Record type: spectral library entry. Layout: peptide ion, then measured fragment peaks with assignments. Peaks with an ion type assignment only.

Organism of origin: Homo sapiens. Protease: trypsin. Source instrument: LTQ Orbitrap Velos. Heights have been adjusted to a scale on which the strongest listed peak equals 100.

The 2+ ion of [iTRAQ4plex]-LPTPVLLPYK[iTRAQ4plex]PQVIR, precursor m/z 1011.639
picco 175.119 int. 23 "y1"
picco 230.199 int. 63 "a1"
picco 258.194 int. 100 "b1"
picco 280.165 int. 7 "int TPV-H2O"
picco 298.177 int. 9 "int TPV"
picco 310.213 int. 59 "int PVL"
picco 325.188 int. 8 "int PQV"
picco 395.228 int. 28 "int PTPV"
picco 411.259 int. 5 "int TPVL"
picco 423.297 int. 8 "int PVLL"
picco 428.297 int. 9 "a3"
picco 438.284 int. 38 "b3-H2O"
picco 456.294 int. 46 "b3"
picco 508.314 int. 11 "int PTPVL"
picco 533.321 int. 39 "int PYK[iTRAQ4plex]"
picco 535.335 int. 5 "b4-H2O"
picco 572.851 int. 28 "y8 2+"
picco 595.358 int. 7 "y5-NH3"
picco 612.382 int. 42 "y5"
picco 624.418 int. 6 "a5"
picco 646.406 int. 10 "int LPYK[iTRAQ4plex]"
picco 652.416 int. 17 "b5"
picco 758.429 int. 7 "int PYK[iTRAQ4plex]PQ"
picco 765.501 int. 5 "b6"
picco 857.502 int. 10 "int PYK[iTRAQ4plex]PQV"
picco 884.580 int. 5 "y6"
picco 1144.692 int. 29 "y8"
picco 1257.782 int. 8 "y9"
Reliability: 99%

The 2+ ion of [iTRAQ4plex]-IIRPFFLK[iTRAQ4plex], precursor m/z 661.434
picco 112.087 int. 4 "Imm-R-NH3"
picco 120.081 int. 43 "Imm-F"
picco 145.107 int. 53 "whole tag"
picco 230.198 int. 11 "a1"
picco 258.193 int. 23 "b1"
picco 291.215 int. 100 "y1"
picco 371.278 int. 4 "b2"
picco 392.197 int. 10 "int PFF"
picco 404.299 int. 26 "y2"
picco 499.383 int. 4 "a3"
picco 510.352 int. 24 "b3-NH3"
picco 527.378 int. 12 "b3"
picco 551.367 int. 12 "y3"
picco 698.437 int. 5 "y4"
picco 795.489 int. 17 "y5"
picco 934.567 int. 5 "y6-NH3"
Reliability: 99%

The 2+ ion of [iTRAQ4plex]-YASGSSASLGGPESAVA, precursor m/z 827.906
picco 127.086 int. 21 "int GP-CO"
picco 145.108 int. 19 "whole tag"
picco 155.081 int. 27 "int GP"
picco 159.076 int. 7 "int AS"
picco 171.113 int. 6 "y2-H2O"
picco 189.123 int. 17 "y2"
picco 199.108 int. 34 "int PE-CO"
picco 212.103 int. 12 "int GGP"
picco 227.102 int. 100 "int PE"
picco 258.146 int. 4 "int SLG"
picco 280.179 int. 7 "a1"
picco 284.124 int. 22 "int GPE"
picco 296.124 int. 93 "int PES-H2O"
picco 308.172 int. 23 "b1"
picco 314.135 int. 24 "int PES"
picco 341.145 int. 7 "int GGPE"
picco 379.210 int. 12 "b2"
picco 385.171 int. 8 "int PESA"
picco 438.247 int. 4 "a3"
picco 448.231 int. 19 "b3-H2O"
picco 466.241 int. 20 "b3"
picco 505.252 int. 14 "b4-H2O"
picco 523.263 int. 28 "b4"
picco 582.300 int. 9 "a5"
picco 592.284 int. 27 "b5-H2O"
picco 610.295 int. 33 "b5"
picco 669.334 int. 8 "a6"
picco 679.316 int. 48 "b6-H2O"
picco 697.327 int. 29 "b6"
picco 740.368 int. 5 "a7"
picco 750.353 int. 44 "b7-H2O"
picco 768.364 int. 27 "b7"
picco 837.385 int. 63 "b8-H2O"
picco 855.396 int. 34 "b8"
picco 950.471 int. 11 "b9-H2O"
picco 1025.499 int. 5 "b10"
Reliability: 99%

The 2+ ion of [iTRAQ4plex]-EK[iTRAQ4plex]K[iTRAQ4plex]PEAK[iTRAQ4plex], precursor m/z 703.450
picco 227.105 int. 3 "int PE"
picco 246.159 int. 8 "a1"
picco 274.155 int. 7 "b1"
picco 291.218 int. 33 "y1"
picco 362.256 int. 57 "y2"
picco 370.260 int. 4 "int K[iTRAQ4plex]P"
picco 430.782 int. 3 "y5 2+"
picco 473.288 int. 7 "y3-H2O"
picco 491.300 int. 10 "y3"
picco 499.305 int. 3 "int K[iTRAQ4plex]PE"
picco 518.360 int. 8 "a2"
picco 522.830 int. 19 "b5 2+"
picco 546.355 int. 22 "b2"
picco 558.344 int. 4 "b6 2+"
picco 566.881 int. 21 "y6 2+"
picco 570.343 int. 7 "y4-H2O"
picco 588.353 int. 100 "y4"
picco 694.449 int. 9 "p-H2O 2+"
picco 771.503 int. 4 "int K[iTRAQ4plex]K[iTRAQ4plex]PE"
picco 790.558 int. 20 "a3"
picco 818.554 int. 31 "b3"
picco 860.554 int. 16 "y5"
picco 1016.655 int. 3 "a5"
picco 1044.650 int. 5 "b5"
Reliability: 99%

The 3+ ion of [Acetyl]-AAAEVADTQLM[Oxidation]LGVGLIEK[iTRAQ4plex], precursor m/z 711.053
picco 102.055 int. 8 "Imm-E"
picco 143.082 int. 9 "int AA"
picco 157.097 int. 5 "a2"
picco 185.092 int. 83 "b2"
picco 201.087 int. 24 "int AE"
picco 228.134 int. 13 "a3"
picco 230.114 int. 11 "int TQ"
picco 256.129 int. 80 "b3"
picco 261.129 int. 7 "int LM[Oxidation]"
picco 272.124 int. 20 "int AAE"
picco 291.215 int. 100 "y1"
picco 325.188 int. 7 "int TQL-H2O"
picco 343.199 int. 6 "int TQL"
picco 385.172 int. 68 "b4"
picco 402.248 int. 17 "y2-H2O"
picco 420.258 int. 40 "y2"
picco 484.242 int. 21 "b5"
picco 533.343 int. 30 "y3"
picco 646.420 int. 10 "y4"
picco 703.449 int. 52 "y5"
picco 802.512 int. 10 "y6"
picco 859.536 int. 31 "y7"
picco 972.616 int. 8 "y8"
Reliability: 99%